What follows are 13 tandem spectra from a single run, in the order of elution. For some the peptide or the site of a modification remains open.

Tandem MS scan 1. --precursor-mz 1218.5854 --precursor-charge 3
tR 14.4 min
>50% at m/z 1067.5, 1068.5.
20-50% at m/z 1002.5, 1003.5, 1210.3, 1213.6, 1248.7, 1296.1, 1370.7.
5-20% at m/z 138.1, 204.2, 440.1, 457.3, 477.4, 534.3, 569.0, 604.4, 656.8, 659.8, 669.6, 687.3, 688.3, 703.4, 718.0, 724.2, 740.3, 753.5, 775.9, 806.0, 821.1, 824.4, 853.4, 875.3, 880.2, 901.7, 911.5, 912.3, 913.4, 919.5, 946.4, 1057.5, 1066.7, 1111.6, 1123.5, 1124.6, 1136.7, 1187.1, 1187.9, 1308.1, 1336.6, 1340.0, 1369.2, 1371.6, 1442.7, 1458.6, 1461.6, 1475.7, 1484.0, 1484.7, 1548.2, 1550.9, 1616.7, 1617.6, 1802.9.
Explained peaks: {"477.4": "y4", "919.5": "y8", "753.5": "y14++", "853.4": "y16++", "1802.9": "y17", "901.7": "y17++", "1002.5": "y19++", "1308.1": "y26++", "1484.7": "y29++", "457.3": "b4", "687.3": "b6", "740.3": "b14++", "1550.9": "b15", "775.9": "b15++", "440.1": "b4-NH3", "1248.7": "b11-H2O", "1461.6": "b14-H2O", "1123.5": "y22++ or b22++"}
Putative IDs:
#1 KAQEETPQQPEAAAAVTTPVTPAGHSHPETN(+0.98)SNEK (30%)
#2 something unlisted (70%)

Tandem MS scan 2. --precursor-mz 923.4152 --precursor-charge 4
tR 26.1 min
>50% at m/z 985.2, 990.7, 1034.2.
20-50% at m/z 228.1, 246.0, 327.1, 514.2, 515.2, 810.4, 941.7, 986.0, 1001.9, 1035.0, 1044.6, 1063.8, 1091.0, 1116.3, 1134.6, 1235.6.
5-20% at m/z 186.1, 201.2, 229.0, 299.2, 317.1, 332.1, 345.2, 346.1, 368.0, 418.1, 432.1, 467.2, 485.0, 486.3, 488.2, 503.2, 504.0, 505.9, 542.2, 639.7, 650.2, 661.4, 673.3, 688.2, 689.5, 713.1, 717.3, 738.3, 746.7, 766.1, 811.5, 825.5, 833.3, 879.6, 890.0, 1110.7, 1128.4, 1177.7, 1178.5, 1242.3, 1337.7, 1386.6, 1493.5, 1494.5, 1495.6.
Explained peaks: {"346.1": "y3", "514.2": "y5", "810.4": "y8", "990.7": "y18++", "1034.2": "y19++", "1177.7": "y22++", "1386.6": "y26++", "1001.9": "y29+++", "1044.6": "y30+++", "1116.3": "y33+++", "246.0": "b3", "345.2": "b4", "432.1": "b5", "503.2": "b6", "688.2": "b8", "201.2": "y2-NH3", "1235.6": "y12-H3PO4", "985.2": "y19-H3PO4++", "1128.4": "y22-H3PO4++", "1337.7": "y26-H3PO4++", "228.1": "b3-H2O", "327.1": "b4-H2O", "542.2": "b7-H2O", "1493.5": "b17-H2O", "317.1": "a4", "717.3": "y13++ or a9", "1063.8": "y31+++ or b23-H2O++", "811.5": "y8 13C"}
Putative IDs:
#1 SGTVSAGQGSSSSEDSSISSDETDVEVKS(+79.97)PAKPAQAK (95%)

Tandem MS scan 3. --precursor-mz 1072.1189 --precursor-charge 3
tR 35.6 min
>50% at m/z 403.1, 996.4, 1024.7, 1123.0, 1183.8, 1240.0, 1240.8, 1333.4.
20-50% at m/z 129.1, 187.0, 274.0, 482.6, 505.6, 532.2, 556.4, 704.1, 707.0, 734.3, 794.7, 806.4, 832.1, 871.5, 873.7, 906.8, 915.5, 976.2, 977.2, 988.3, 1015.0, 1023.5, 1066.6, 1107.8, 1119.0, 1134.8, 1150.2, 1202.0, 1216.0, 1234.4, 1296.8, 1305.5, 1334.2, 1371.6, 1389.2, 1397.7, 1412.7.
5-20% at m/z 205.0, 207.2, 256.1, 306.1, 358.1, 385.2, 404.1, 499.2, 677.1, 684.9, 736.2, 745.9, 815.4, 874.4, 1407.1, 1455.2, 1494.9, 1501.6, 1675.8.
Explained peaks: {"306.1": "y3", "403.1": "y4", "532.2": "y5", "1119.0": "y20++", "1183.8": "y21++", "1240.0": "y22++", "1333.4": "y24++", "1397.7": "y25++", "736.2": "b7", "1407.1": "b25++", "1455.2": "b26++", "385.2": "y4-H2O", "1371.6": "y12-H2O", "274.0": "b3-H2O", "207.2": "a2", "1023.5": "b28+++ or y28+++", "404.1": "y4 13C"}
Putative IDs:
#1 FSGEEGEIEDDESGTENREEKDSLQ(+0.98)PSAE (55%)
#2 FSGEEGEIEDDESGTEN(+0.98)REEKDSLQPSAE (30%)
#3 something unlisted (15%)
Localization is not certain.

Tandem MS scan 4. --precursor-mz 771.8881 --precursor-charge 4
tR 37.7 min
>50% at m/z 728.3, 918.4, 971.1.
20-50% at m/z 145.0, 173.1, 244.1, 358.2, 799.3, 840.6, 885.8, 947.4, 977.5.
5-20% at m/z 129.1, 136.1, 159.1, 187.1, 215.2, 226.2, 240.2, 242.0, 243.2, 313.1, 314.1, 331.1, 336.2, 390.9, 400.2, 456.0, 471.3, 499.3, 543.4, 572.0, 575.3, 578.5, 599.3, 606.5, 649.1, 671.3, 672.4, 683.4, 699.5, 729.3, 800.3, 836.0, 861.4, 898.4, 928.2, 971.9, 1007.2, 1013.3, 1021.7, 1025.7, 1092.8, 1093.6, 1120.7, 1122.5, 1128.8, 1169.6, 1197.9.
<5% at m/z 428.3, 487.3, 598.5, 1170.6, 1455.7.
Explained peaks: {"358.2": "y4", "487.3": "y5", "671.3": "y7", "336.2": "y7++", "728.3": "y8", "799.3": "y9", "898.4": "y10", "1169.6": "y13", "1021.7": "y21++", "885.8": "y27+++", "918.4": "y28+++", "947.4": "y29+++", "1455.7": "y30++", "971.1": "y30+++", "173.1": "b2", "331.1": "b4", "428.3": "b5", "1092.8": "b22++", "129.1": "y1-H2O", "187.1": "y2-NH3", "226.2": "b3-H2O", "313.1": "b4-H2O", "145.0": "a2", "400.2": "y9++ or a5", "729.3": "y8 13C", "800.3": "y9 13C", "1170.6": "y13 13C"}
Putative IDs:
#1 TAASPGAERTVSEASELQKEAAVAGPSEPGGK picked at isotope +2 (95%)

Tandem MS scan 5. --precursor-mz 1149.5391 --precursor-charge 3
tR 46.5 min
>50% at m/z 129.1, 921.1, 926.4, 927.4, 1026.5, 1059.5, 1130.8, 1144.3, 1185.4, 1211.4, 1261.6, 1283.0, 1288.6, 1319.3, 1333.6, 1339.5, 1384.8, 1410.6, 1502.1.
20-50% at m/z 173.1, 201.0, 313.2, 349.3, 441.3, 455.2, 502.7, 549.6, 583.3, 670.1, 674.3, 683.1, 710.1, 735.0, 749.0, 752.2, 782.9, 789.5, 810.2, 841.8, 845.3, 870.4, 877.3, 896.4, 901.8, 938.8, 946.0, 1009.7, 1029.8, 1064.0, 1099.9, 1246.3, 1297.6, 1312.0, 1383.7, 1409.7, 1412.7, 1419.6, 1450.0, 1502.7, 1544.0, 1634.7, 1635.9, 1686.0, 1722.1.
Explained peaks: {"349.3": "y3", "583.3": "y5", "870.4": "y8", "927.4": "y9", "1026.5": "y10", "1297.6": "y13", "1384.8": "y14", "1502.1": "y28++", "201.0": "b2", "938.8": "b17++", "1211.4": "b23++", "129.1": "y1-H2O", "173.1": "a2", "1339.5": "b13 or b26++"}
Putative IDs:
#1 SLDGASVSENHEIYMKDSVSAAEVGTGQ(+0.98)YATTK (85%)
#2 something unlisted (15%)

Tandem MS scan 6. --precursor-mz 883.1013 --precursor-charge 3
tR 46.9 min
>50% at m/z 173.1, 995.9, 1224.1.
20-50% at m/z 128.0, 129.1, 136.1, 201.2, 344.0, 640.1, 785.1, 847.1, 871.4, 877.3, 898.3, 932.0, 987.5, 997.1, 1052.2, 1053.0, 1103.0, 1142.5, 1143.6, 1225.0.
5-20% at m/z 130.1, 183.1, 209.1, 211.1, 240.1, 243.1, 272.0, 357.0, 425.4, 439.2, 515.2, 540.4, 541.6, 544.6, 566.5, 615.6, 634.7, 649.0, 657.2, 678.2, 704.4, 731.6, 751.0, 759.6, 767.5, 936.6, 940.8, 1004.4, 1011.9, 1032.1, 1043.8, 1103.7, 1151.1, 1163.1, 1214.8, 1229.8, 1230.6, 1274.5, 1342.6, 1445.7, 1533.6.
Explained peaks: no assignments
Putative IDs: no reliable match

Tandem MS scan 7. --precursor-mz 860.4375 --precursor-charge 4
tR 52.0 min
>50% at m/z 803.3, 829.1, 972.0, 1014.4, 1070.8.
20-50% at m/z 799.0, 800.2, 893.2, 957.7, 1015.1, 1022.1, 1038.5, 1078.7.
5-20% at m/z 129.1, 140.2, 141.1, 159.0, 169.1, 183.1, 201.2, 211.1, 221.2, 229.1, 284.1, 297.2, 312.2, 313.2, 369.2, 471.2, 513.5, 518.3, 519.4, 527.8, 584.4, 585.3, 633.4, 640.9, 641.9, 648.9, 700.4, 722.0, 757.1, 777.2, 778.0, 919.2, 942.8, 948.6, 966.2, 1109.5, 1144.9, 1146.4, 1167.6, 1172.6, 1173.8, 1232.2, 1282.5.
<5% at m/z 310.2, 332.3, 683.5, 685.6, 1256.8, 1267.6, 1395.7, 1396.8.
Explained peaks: {"518.3": "y4", "633.4": "y5", "700.4": "y12++", "829.1": "y15++", "893.2": "y16++", "957.7": "y17++", "1022.1": "y18++", "1078.7": "y19++", "1256.8": "y22++", "919.2": "y24+++", "972.0": "y26+++", "1014.4": "y27+++", "1070.8": "y29+++", "229.1": "b2", "683.5": "b7", "641.9": "b12++", "1395.7": "b13", "948.6": "y17-H2O++", "211.1": "b2-H2O", "201.2": "a2", "369.2": "a4", "757.1": "y13++ or y20+++", "1038.5": "y28+++ or b10-NH3", "1396.8": "b13 13C"}
Putative IDs:
#1 LDPAQSASRENLLEEQGSIALRQGQIDNQTR picked at isotope +1 (80%)
#2 something unlisted (20%)

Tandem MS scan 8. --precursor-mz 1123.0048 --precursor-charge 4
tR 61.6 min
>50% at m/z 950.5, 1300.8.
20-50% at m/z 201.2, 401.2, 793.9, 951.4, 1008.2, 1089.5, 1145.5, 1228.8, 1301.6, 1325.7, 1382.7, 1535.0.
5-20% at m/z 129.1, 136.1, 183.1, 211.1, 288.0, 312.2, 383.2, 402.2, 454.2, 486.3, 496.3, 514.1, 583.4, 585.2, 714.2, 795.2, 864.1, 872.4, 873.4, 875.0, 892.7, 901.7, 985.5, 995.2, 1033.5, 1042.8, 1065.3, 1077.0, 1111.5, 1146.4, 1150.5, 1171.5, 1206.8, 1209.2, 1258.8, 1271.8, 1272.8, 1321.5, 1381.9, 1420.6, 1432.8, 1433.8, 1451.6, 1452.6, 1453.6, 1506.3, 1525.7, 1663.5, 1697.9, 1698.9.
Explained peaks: {"872.4": "y7", "793.9": "y13++", "950.5": "y16++", "1089.5": "y18++", "1271.8": "y21++", "1300.8": "y22++", "1432.8": "y24++", "1506.3": "y25++", "1535.0": "y26++", "1663.5": "y29++", "1325.7": "y35+++", "201.2": "b2", "401.2": "b4", "514.1": "b5", "585.2": "b6", "714.2": "b7", "1321.5": "b13", "1420.6": "b14", "1451.6": "b27++", "129.1": "y1-H2O", "1525.7": "y26-H2O++", "183.1": "b2-H2O", "312.2": "b3-H2O", "383.2": "b4-H2O", "496.3": "b5-H2O", "1145.5": "b11-H2O", "1008.2": "y17++ or b20-H2O++", "1228.8": "y20++ or b23-H2O++", "1697.9": "a17 or y14-H2O", "136.1": "imm(Y)"}
Putative IDs:
#1 LSEALAEDGNYSAVGFTYGSDYYDPSEPTEEEEPSKQREK picked at isotope +1 (98%)

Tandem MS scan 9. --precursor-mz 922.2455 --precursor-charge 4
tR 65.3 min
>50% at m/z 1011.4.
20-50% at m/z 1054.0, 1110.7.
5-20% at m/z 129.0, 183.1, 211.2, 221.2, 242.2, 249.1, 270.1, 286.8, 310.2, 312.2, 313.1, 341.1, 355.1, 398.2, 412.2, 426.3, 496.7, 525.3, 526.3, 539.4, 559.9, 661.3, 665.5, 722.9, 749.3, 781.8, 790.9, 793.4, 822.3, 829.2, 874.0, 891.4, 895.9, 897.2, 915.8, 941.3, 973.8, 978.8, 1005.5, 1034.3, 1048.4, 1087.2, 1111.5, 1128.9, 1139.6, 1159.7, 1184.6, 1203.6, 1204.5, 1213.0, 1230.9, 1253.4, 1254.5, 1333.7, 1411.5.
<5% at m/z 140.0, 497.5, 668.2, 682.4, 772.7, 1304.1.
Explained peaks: {"286.8": "y5++", "539.4": "y9++", "661.3": "y11++", "895.9": "y15++", "1411.5": "y26++", "941.3": "y26+++", "1011.4": "y28+++", "1054.0": "y29+++", "1110.7": "y31+++", "129.0": "b2", "242.2": "b3", "355.1": "b4", "426.3": "b5", "525.3": "b6", "559.9": "b12++", "1304.1": "b26++", "398.2": "a5", "978.8": "y27+++ or y8", "526.3": "b6 13C"}
Putative IDs:
#1 GALLAVKPLGPTAAFSASQIPSEREDVQYDLRGAR picked at isotope +2 (95%)

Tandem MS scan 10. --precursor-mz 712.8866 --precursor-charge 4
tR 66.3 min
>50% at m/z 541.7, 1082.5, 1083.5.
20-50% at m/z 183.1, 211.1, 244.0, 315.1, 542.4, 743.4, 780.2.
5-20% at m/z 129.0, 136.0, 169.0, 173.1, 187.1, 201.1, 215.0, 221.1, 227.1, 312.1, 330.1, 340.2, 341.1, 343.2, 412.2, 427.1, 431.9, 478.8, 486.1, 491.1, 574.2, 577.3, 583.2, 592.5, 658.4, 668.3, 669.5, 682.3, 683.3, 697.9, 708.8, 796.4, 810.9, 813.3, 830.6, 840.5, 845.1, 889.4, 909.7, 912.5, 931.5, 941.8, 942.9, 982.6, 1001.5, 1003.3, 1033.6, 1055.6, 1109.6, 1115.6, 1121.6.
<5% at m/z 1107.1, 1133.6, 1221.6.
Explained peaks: no assignments
Putative IDs: unknown

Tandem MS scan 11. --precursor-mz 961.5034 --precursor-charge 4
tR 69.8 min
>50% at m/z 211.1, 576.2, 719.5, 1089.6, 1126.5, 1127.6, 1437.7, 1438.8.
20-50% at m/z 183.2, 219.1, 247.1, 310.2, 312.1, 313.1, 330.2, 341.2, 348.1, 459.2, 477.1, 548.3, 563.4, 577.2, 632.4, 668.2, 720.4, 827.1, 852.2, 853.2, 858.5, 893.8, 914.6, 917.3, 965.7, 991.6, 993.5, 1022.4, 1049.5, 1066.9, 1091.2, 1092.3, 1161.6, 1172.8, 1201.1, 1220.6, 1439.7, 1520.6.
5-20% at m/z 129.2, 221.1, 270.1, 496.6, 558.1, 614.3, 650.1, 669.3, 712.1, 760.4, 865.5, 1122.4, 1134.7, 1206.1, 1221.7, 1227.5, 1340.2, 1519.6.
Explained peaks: {"668.2": "y18+++", "1520.6": "y29++", "330.2": "b3", "459.2": "b4", "1126.5": "b10", "1220.6": "b24++", "312.1": "b3-H2O", "1127.6": "b10 13C"}
Putative IDs:
#1 EEAEEGRPEVPGASSTLVAPVSVFMLKVQVNDIVSR picked at isotope +3 (40%)
#2 something unlisted (60%)

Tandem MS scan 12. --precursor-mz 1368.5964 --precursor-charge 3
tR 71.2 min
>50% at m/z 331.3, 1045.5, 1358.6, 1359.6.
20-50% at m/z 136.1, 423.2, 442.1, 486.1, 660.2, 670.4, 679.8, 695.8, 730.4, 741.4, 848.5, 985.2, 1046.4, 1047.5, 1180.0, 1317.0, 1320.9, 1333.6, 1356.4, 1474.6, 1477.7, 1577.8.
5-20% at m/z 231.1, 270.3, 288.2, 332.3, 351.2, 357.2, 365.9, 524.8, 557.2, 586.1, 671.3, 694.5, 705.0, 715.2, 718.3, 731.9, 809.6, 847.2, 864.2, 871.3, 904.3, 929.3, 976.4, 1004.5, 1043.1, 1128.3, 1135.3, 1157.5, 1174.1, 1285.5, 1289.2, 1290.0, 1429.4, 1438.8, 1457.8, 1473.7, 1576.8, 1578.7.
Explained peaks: {"331.3": "y3", "718.3": "y6", "847.2": "y7", "1045.5": "y9", "1358.6": "y12", "679.8": "y12++", "1473.7": "y13", "1474.6": "y26++", "270.3": "b2", "357.2": "b3", "486.1": "b4", "557.2": "b5", "670.4": "b6", "741.4": "b7", "985.2": "b9", "660.2": "b12++", "1477.7": "b14", "1576.8": "b15", "1157.5": "y10-NH3", "136.1": "imm(Y)", "1046.4": "y9 13C"}
Putative IDs:
#1 RLSEALAEDGNYSAVGFTYGSDYYDPSEPTEEEEPSK picked at isotope +1 (40%)
#2 RLSEALAEDGN(+0.98)YSAVGFTYGSDYYDPSEPTEEEEPSK (25%)
#3 something unlisted (35%)
The extra dalton could be deamidation or an isotope peak.

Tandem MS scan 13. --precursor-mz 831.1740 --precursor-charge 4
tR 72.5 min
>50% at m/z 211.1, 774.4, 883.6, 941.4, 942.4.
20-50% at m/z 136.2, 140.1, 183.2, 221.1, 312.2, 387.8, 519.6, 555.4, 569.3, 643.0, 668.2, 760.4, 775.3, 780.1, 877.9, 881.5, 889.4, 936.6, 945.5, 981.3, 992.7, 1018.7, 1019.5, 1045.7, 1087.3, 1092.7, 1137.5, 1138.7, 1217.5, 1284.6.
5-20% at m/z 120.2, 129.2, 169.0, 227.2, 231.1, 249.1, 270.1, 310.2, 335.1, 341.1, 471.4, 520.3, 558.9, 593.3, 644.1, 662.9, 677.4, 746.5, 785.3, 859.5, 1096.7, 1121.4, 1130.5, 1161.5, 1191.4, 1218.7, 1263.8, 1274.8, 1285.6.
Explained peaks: {"335.1": "y3", "677.4": "y7", "774.4": "y8", "387.8": "y8++", "889.4": "y9", "1130.5": "y11", "945.5": "y18++", "1019.5": "y19++", "1092.7": "y20++", "1045.7": "y29+++", "941.4": "b9", "471.4": "b9++", "519.6": "b10++", "1137.5": "b11", "569.3": "b11++", "1284.6": "b12", "643.0": "b12++", "129.2": "y1-H2O", "936.6": "y18-H2O++", "169.0": "b2-H2O", "1087.3": "b20-H2O++", "881.5": "y17++ or b16++", "120.2": "imm(F)", "775.3": "y8 13C", "1138.7": "b11 13C", "1285.6": "b12 13C"}
Putative IDs:
#1 VSEGPRPFAPVFFQSDDKVSLQDPSALATSK picked at isotope +1 (40%)
#2 VSEGPRPFAPVFFQ(+0.98)SDDKVSLQDPSALATSK (35%)
#3 VSEGPRPFAPVFFQSDDKVSLQ(+0.98)DPSALATSK (5%)
#4 something unlisted (20%)

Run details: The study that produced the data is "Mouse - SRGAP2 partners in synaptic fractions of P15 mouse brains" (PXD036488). The specimen is from Mus musculus. Sample conditions: strain: Swiss; material: brain synaptic membrane fraction; time: postnatal day 15; extract: co-immunoprecipitation, on-bead tryptic digest. The enzyme used for digestion was trypsin. Spectra from Orbitrap Fusion, fragmentation method HCD. Fragment m/z values are accurate only to about 0.5.